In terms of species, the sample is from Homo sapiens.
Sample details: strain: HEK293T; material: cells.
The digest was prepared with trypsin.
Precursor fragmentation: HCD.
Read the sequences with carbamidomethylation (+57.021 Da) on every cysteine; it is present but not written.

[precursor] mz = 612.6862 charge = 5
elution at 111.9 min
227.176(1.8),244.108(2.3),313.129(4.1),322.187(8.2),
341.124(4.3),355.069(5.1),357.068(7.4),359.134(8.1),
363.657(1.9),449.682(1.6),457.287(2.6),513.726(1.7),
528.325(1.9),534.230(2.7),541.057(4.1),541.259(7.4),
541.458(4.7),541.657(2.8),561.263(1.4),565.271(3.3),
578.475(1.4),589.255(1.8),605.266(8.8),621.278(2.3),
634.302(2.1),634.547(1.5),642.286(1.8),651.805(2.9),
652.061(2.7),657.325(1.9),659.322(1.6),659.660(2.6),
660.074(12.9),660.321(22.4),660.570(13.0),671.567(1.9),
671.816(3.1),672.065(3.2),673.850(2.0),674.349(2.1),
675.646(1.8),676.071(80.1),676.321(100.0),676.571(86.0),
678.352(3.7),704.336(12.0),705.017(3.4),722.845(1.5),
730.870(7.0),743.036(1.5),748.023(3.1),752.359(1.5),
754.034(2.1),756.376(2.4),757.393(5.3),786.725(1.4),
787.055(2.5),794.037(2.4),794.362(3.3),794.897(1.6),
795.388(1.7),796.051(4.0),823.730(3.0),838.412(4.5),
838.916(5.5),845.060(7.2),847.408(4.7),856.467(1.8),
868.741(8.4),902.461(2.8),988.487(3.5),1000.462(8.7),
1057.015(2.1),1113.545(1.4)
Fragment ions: y2 +FR 322.187, y4 +NE 565.271, y5 +L 678.352, y11++ 730.870, y12++ +Q 794.897, y13++ +S 838.412, y14++ +K 902.461, y16++ +GD 988.487, y16+++ 659.322, y17++ +H 1057.015, y17+++ 705.017, y18++ +I 1113.545, y19+++ +C 796.051, y20+++ +M(+15.99) 845.060, y21+++ +A 868.741, y22^5 +P 541.057, b3 +DGW 359.134, b3-H2O 341.124, y22^5 13C 541.259, y22^5 13C2 541.458, y22^5 13C3 541.657, y16+++ 13C 659.660, y13++ 13C 838.916
Top candidate: DGWPAM(+15.99)CIHGDKSQPERDWVLNEFR, 0.90
Formula: C133H195N39O41S2
Mass error: +4.3 ppm
Bond coverage: 14 of 24
Source protein: Probable ATP-dependent RNA helicase DDX17 (DDX17, Q92841)
Residues: 441-465
Measured neutral mass: 3058.395 Da